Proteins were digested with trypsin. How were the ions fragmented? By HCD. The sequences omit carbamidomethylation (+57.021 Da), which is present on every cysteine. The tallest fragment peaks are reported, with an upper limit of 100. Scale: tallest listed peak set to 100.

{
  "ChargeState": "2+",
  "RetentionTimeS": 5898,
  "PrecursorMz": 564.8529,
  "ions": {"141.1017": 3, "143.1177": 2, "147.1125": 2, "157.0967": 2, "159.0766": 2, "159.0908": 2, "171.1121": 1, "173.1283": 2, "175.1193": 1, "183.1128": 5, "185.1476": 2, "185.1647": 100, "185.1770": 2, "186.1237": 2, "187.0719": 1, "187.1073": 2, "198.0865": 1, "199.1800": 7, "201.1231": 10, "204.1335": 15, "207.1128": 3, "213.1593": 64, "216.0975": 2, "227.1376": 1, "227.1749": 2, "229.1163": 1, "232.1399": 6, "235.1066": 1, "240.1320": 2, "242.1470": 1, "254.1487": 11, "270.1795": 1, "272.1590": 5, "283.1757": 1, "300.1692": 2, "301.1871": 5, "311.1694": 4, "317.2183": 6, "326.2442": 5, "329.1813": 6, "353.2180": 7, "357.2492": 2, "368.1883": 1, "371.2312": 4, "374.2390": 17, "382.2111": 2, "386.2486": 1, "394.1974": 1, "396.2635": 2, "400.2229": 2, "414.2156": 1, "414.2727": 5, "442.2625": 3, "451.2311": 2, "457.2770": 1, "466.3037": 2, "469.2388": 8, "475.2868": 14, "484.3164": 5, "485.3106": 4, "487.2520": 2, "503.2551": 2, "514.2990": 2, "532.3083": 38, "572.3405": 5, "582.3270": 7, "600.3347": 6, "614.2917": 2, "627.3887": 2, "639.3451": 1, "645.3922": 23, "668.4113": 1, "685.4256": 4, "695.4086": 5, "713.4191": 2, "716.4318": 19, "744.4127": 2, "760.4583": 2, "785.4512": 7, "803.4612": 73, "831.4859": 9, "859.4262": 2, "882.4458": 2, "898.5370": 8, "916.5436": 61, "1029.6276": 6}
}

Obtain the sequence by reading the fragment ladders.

The precursor appears at m/z 564.8529 with charge 2+; its neutral mass is 1127.691 Da.

y ladder from the C-terminus, baseline water + proton = 19.018:
y1 147.1125: +128.0947 = K
y2 204.1335: +57.0210 = G
y3 317.2183: +113.0848 = L/I
y4 374.2390: +57.0207 = G
y5 475.2868: +101.0478 = T
y6 532.3083: +57.0215 = G
y7 645.3922: +113.0839 = L/I
y8 716.4318: +71.0396 = A
y9 803.4612: +87.0294 = S
y10 916.5436: +113.0824 = L/I
y11 1029.6276: +113.0840 = L/I
Last y -> MH+ (whole peptide): 99.07 = V

b series from the N-terminal end, starting value H+ (1.007):
b2 213.1593: +212.1520 = a gap that could be L/I + V
b3 326.2442: +113.0849 = L/I
b5 484.3164: +158.0722 = a gap that could be A + S, or G + T

VIISALGTGIGK, calculated mass 1127.691 Da, is the peptide that was matched. The mass differences alone cannot distinguish L from I.

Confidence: 99%
Assigned peaks:
147.1125	y1
204.1335	y2
317.2183	y3
374.2390	y4
475.2868	y5
532.3083	y6
645.3922	y7
716.4318	y8
803.4612	y9
916.5436	y10
1029.6276	y11
213.1593	b2
326.2442	b3
484.3164	b5
186.1237	y2-H2O
187.1073	y2-NH3
457.2770	y5-H2O
514.2990	y6-H2O
785.4512	y9-H2O
898.5370	y10-H2O
466.3037	b5-H2O
185.1647	a2
143.1177	LG-CO internal
159.0766	SA internal
171.1121	LG internal
173.1283	IS-CO internal
183.1128	IS-H2O internal
198.0865	GTG-H2O internal
199.1800	II-CO internal
201.1231	IS internal
216.0975	GTG internal
227.1749	II internal
254.1487	ISA-H2O internal
272.1590	ISA internal
329.1813	SALG internal